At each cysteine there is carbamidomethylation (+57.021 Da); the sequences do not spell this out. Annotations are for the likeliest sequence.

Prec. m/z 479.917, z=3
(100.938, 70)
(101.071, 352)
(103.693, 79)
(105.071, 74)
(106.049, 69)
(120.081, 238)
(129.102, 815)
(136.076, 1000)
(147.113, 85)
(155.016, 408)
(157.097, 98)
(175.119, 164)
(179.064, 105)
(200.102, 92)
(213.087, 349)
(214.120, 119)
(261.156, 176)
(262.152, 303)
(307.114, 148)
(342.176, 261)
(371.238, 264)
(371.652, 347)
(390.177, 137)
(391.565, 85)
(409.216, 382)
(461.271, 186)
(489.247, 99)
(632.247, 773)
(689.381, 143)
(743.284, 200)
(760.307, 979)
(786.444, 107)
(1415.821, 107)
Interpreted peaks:
147.113 y1 +K
261.156 y2 +N
461.271 y4 +TV
689.381 y6 +DI
786.444 y7 +P
214.120 b2 +VN
342.176 b3 +Q
489.247 b4 +F
129.102 y1-H2O
390.177 int NQF
101.071 imm. Q
120.081 imm. F
136.076 imm. Y
Shortlist: {"VNQFYPDITVNK": "secure"}
Modified residues: none
Chemical formula: C66H100N16O20
Calculated mass: 1436.7300 Da
Bond coverage: 8 of 11
Protein's organism: Flavobacterium johnsoniae
Observed mass: 1436.729 Da

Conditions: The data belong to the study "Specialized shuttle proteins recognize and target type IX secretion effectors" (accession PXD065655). Sampled organism(s): Flavobacterium johnsoniae. Enzyme used for proteolysis: trypsin. The mass spectrometer used for acquisition was Q Exactive Plus. Note that fragments of known charge are reported as if singly charged.